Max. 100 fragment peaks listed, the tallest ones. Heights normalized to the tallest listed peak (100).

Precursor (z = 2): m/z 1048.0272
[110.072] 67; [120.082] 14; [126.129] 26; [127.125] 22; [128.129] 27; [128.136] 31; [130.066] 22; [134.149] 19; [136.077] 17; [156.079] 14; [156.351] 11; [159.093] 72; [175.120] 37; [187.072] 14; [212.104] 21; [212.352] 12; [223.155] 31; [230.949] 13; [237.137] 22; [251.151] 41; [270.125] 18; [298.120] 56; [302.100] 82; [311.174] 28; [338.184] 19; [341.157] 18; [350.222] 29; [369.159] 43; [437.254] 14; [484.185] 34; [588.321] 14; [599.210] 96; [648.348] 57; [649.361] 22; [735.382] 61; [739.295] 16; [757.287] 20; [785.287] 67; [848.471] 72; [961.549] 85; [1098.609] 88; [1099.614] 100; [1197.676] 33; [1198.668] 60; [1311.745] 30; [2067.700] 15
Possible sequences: {"Q(-17.03)WADDWLVHLISPNVYR": "leaning"}
Measured neutral mass: 2094.040 Da
Ions assigned: 175.120 (y1+ +R), 338.184 (y2+ +Y), 437.254 (y3+ +V), 648.348 (y5+ +PN), 735.382 (y6+ +S), 848.471 (y7+ +I), 961.549 (y8+ +L), 1098.609 (y9+ +H), 1197.676 (y10+ +V), 298.120 (b2+ +Q(-17.03)W), 369.159 (b3+ +A), 484.185 (b4+ +D), 599.210 (b5+ +D), 785.287 (b6+ +W), 270.125 (a2+), 341.157 (a3+), 187.072 (int. AD), 212.104 (int. PN), 223.155 (int. HL-CO), 237.137 (int. VH), 251.151 (int. HL), 302.100 (int. ADD), 311.174 (int. PNV), 350.222 (int. LVH), 110.072 (imm(H)), 136.077 (imm(Y)), 159.093 (imm(W)), 1099.614 (y9+ isotope)

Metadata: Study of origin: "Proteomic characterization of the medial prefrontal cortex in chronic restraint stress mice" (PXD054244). The sample was taken from Mus musculus. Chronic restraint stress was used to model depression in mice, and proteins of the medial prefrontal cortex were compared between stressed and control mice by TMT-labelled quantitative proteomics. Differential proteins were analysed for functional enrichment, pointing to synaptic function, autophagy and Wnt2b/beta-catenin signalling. Recorded for this sample: material: medial prefrontal cortex. For digestion, trypsin was used. Source instrument: Orbitrap Fusion Lumos.